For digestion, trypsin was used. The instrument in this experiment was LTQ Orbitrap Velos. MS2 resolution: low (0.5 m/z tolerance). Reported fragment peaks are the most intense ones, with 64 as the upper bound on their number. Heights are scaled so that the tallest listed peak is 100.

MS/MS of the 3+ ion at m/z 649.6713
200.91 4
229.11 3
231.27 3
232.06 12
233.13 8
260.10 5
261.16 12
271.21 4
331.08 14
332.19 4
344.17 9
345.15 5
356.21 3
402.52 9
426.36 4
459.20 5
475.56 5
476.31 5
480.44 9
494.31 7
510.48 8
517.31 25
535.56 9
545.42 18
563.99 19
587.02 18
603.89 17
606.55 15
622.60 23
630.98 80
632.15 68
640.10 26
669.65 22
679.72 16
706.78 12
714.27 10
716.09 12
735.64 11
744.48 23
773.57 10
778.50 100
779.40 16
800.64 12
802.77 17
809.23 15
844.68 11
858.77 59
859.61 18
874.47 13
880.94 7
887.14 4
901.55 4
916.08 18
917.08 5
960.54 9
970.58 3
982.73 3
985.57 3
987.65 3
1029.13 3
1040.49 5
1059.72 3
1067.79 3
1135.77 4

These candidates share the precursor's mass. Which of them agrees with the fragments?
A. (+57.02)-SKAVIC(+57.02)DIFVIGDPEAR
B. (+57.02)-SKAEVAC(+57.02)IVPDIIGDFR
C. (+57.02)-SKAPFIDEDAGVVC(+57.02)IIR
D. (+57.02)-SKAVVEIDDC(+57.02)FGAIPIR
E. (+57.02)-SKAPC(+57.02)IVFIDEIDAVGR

E ((+57.02)-SKAPC(+57.02)IVFIDEIDAVGR). Matched b and y ion counts: 6 for A, 8 for B, 7 for C, 6 for D and 18 for E.

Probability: 85%
Annotated peaks: {"858.77": "b15^2+", "517.31": "y5", "802.77": "y14^2+", "809.23": "b14^2+", "331.08": "y3", "874.47": "y8", "232.06": "y2", "716.09": "b12^2+", "773.57": "b13^2+", "714.27": "b6", "960.54": "b8", "344.17": "b3", "494.31": "y9^2+", "887.14": "b16^2+", "987.65": "y9"}